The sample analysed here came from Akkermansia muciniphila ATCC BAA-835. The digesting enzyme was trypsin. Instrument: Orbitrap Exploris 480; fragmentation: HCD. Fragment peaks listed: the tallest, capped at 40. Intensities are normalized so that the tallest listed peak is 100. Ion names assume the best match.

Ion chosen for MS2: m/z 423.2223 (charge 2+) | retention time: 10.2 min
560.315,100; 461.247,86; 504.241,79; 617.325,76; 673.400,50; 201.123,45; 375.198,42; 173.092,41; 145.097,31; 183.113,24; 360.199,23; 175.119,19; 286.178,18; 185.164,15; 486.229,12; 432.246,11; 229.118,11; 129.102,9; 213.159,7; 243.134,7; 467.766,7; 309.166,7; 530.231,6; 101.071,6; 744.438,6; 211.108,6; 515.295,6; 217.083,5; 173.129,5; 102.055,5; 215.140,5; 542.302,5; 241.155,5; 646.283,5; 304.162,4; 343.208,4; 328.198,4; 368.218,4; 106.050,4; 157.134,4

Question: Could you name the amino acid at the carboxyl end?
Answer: R, that is, arginine.

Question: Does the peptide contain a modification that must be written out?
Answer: No reportable modification.

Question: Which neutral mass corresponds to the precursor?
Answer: It is 844.430 Da, since (m/z − 1.00728) × 2 gives that value.

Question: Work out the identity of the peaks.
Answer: 175.119 is y_1 | 304.162 is y_2 | 375.198 is y_3 | 504.241 is y_4 | 617.325 is y_5 | 309.166 is y_5++ | 229.118 is b_2 | 486.229 is y_4-H2O | 211.108 is b_2-H2O | 102.055 is a_1 | 201.123 is a_2

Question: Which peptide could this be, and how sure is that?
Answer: EVIEAER
How sure: 99%
Probable co-eluting peptide: TAIVTGAGR [z=2] - 173.092 is b_2 | 286.178 is b_3 | 360.199 is y_4 | 461.247 is y_5 | 560.315 is y_6 | 673.400 is y_7 | 744.438 is y_8